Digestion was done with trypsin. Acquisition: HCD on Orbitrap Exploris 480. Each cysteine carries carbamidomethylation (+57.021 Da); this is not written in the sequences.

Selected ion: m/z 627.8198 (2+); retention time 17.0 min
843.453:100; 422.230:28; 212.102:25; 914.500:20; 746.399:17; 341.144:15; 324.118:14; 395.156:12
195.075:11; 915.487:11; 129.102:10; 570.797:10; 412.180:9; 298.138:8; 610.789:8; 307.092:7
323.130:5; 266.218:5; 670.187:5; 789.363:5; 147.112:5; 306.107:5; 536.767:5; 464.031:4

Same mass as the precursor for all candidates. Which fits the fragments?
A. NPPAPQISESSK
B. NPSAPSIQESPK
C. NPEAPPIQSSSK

NPEAPPIQSSSK (C).

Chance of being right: 99%
Fragment matches:
843.453 → y8
422.230 → y8^2
212.102 → b2
746.399 → y7
341.144 → b3
324.118 → b3-NH3
395.156 → b4-NH3
195.075 → b2-NH3
129.102 → y1-H2O
570.797 → y11^2
412.180 → b4
298.138 → internal PEA
323.130 → b3-H2O
147.112 → y1